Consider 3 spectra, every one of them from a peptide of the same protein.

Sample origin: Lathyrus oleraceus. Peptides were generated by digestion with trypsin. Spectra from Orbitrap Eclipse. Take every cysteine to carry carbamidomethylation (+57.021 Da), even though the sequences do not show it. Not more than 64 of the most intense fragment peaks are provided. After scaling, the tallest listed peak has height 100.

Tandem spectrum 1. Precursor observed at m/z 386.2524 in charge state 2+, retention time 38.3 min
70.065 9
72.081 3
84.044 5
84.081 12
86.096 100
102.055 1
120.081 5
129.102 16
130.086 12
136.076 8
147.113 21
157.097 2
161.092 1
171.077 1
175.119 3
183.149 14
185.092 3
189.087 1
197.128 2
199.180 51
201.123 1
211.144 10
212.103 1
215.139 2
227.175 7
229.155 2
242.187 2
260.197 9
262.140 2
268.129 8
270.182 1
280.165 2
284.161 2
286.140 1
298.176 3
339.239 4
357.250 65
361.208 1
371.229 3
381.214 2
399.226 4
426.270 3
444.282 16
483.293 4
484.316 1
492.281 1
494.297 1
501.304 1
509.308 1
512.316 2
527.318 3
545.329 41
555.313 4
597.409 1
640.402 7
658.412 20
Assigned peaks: y1+ +K = 147.11, y2+ +L = 260.20, y3+ +P = 357.25, y4+ +S = 444.28, y5+ +T = 545.33, y6+ +L = 658.41, b2+ +LL = 227.18, y1-H2O+ = 129.10, y1-NH3+ = 130.09, y2-H2O+ = 242.19, y3-H2O+ = 339.24, y4-H2O+ = 426.27, y5-H2O+ = 527.32, y6-H2O+ = 640.40, b5-H2O+ = 494.30, a2+ = 199.18, internal SP-CO = 157.10, internal TS-CO = 161.09, internal TS-H2O = 171.08, internal PL-CO = 183.15, internal SP = 185.09, internal TS = 189.09, internal LT-H2O = 197.13, internal PL = 211.14, internal LT = 215.14, internal TSP-H2O = 268.13, internal SPL-H2O = 280.17, internal TSP = 286.14, internal SPL = 298.18, internal LTSP = 399.23, Imm-P = 70.07, Imm-K-NH3 = 84.08, Imm-L/I = 86.10
Matches:
- LLTSPLK | almost certain

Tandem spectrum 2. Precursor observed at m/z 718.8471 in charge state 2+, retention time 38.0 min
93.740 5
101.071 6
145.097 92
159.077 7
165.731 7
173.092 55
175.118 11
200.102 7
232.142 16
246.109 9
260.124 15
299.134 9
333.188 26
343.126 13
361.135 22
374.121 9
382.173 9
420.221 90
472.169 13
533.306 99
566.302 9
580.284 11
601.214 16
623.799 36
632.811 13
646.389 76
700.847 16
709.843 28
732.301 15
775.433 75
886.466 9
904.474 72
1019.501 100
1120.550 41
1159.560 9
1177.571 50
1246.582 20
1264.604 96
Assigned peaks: y1+ +R = 175.12, y2+ +G = 232.14, y3+ +T = 333.19, y4+ +S = 420.22, y5+ +L = 533.31, y6+ +I = 646.39, y7+ +E = 775.43, y8+ +E = 904.47, y9+ +D = 1019.50, y10+ +T = 1120.55, y11+ +G = 1177.57, y12+ +S = 1264.60, y12++ = 632.81, b2+ +TA = 173.09, b3+ +S = 260.12, y8-H2O+ = 886.47, y11-H2O+ = 1159.56, y11-H2O++ = 580.28, y12-H2O+ = 1246.58, y12-H2O++ = 623.80, b4-H2O+ = 299.13, a2+ = 145.10, prec-H2O++ = 709.84, internal AS = 159.08, internal SGT = 246.11, internal SGTD = 361.14, internal DEE = 374.12
Matches:
- TASGTDEEILSTGR | almost certain

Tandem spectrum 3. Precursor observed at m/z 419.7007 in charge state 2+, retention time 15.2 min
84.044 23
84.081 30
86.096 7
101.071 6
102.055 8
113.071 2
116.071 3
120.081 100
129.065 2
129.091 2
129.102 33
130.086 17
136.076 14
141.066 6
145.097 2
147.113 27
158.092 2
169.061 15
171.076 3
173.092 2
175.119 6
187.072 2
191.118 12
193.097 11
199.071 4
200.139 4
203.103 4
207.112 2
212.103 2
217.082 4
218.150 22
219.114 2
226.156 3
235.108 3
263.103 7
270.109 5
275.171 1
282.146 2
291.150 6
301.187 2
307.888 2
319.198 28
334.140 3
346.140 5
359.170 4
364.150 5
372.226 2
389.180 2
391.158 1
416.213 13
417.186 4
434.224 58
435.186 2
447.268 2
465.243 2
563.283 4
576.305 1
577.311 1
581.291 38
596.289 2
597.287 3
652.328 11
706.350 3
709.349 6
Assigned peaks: y1+ +K = 147.11, y2+ +A = 218.15, y3+ +T = 319.20, y4+ +D = 434.22, y5+ +F = 581.29, y5++ = 291.15, y6+ +A = 652.33, y7+ +G = 709.35, b2+ +EG = 187.07, y1-H2O+ = 129.10, y1-NH3+ = 130.09, y2-H2O+ = 200.14, y3-H2O+ = 301.19, y4-H2O+ = 416.21, y5-H2O+ = 563.28, y5-H2O++ = 282.15, b2-H2O+ = 169.06, a1+ = 102.06, internal GA-CO = 101.07, internal GA = 129.07, internal TA-CO = 145.10, internal TA = 173.09, internal AF-CO = 191.12, internal DT-H2O = 199.07, internal DT = 217.08, internal AF = 219.11, internal FD-CO = 235.11, internal FD = 263.10, internal AFD = 334.14, internal FDT-H2O = 346.14, internal FDT = 364.15, internal GAFD = 391.16, internal AFDT = 435.19, Imm-E-H2O = 84.04, Imm-K-NH3 = 84.08, Imm-F = 120.08
Matches:
- EGAFDTAK | almost certain

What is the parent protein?
Protein SUPPRESSOR OF QUENCHING 1 (KIW84_030628, A0A9D4XT53, Pisum sativum).

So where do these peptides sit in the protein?
TASGTDEEILSTGR (328-341), LLTSPLK (645-651), EGAFDTAK (1108-1115).

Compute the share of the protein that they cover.
Coverage by residue: 29 of 1139 (3%).